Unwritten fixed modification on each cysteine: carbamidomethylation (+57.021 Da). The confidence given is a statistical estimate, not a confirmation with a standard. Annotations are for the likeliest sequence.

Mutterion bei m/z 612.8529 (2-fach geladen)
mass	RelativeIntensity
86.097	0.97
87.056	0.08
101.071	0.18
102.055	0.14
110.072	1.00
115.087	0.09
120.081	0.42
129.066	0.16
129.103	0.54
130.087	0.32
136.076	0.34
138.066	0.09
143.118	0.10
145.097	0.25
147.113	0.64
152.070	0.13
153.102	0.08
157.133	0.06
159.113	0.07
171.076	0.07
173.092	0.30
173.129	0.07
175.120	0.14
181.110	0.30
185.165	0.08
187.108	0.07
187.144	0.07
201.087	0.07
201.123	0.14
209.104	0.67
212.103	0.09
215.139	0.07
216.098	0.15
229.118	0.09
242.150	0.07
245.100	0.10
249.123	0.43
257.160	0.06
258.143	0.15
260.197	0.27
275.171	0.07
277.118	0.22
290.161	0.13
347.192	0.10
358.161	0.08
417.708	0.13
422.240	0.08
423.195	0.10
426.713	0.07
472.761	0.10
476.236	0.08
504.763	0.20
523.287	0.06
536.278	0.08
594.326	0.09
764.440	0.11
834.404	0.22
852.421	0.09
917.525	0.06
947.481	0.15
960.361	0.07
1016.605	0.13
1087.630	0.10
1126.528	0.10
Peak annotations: 86.097 L/I immonium, 101.071 Q immonium, 110.072 H immonium, 129.103 y1-H2O, 130.087 y1-NH3, 147.113 y1, 173.129 int. LS-CO, 181.110 a2, 187.144 int. TI-CO, 201.123 int. LS, 209.104 b2, 215.139 int. TI, 216.098 int. SQ, 229.118 int. DL, 260.197 y2, 290.161 b3-H2O, 417.708 b8-H2O^2+, 423.195 b4, 426.713 b8^2+, 536.278 b5, 834.404 b8-H2O, 852.421 b8, 917.525 y8, 947.481 b9-H2O, 1016.605 y9, 1087.630 y10
Top hit: HAVDLSQTILK - firm, 99%
Chemical formula: C54H93N15O17; Calculated monoisotopic mass: 1223.6874 Da; Intensity explained: 57%; Backbone bonds with an ion: 8 of 10; From protein: Dynactin subunit 1 (dnc-1, E2JKZ0); Taxon: Caenorhabditis elegans; Residues whose order the peaks leave open: S6-T8

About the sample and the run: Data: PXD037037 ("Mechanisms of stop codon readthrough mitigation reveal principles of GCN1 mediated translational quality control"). Organisms in this study: Caenorhabditis elegans and Homo sapiens. Digestion: trypsin. Spectra were recorded on Q Exactive HF using HCD fragmentation.